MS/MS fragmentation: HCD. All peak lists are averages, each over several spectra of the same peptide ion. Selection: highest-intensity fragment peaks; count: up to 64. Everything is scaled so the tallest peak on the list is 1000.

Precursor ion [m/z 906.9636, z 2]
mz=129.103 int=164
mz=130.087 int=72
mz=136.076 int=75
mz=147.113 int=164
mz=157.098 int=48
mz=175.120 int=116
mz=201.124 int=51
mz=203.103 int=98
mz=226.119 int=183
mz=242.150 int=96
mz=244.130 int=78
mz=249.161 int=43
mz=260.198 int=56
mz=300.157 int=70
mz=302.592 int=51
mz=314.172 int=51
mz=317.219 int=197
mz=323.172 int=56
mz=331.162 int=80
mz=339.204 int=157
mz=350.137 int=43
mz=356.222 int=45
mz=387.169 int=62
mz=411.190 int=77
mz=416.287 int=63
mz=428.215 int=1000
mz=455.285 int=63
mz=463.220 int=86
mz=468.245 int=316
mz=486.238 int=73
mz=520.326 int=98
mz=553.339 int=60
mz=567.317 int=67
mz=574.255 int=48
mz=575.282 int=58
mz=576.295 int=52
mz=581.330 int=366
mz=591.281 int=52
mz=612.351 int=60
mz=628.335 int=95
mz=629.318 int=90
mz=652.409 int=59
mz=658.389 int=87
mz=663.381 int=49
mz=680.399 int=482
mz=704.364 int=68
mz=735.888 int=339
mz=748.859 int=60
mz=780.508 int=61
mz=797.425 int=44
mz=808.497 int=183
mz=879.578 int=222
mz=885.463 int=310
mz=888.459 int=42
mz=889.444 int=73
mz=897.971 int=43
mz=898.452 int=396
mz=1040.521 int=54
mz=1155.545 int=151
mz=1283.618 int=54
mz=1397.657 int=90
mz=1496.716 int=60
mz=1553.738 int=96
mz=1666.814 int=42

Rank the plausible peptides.
LADLR[+43.0058]GQNEDQNVGIK
Estimated confidence: 0.99

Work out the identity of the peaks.
129.103: y1-H2O
130.087: y1-NH3
147.113: y1
260.198: y2
300.157: b3
317.219: y3
416.287: y4
612.351: b5
658.389: y6
748.859: b13²⁺
797.425: b7
897.971: parent-H2O²⁺
898.452: parent-NH3²⁺
1040.521: b9
1155.545: b10
1283.618: b11
1397.657: b12
1496.716: b13
1553.738: b14
1666.814: b15

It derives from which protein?
Chaperonin GroEL (groEL, P0A6F5), residues 426 to 441.

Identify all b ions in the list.
b3, b5, b7, b9, b10, b11, b12, b13, b14 and b15.

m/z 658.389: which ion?
The peak at m/z 658.389 is assigned to y6, which represents the last 6 residues (QNVGIK), charge 1+.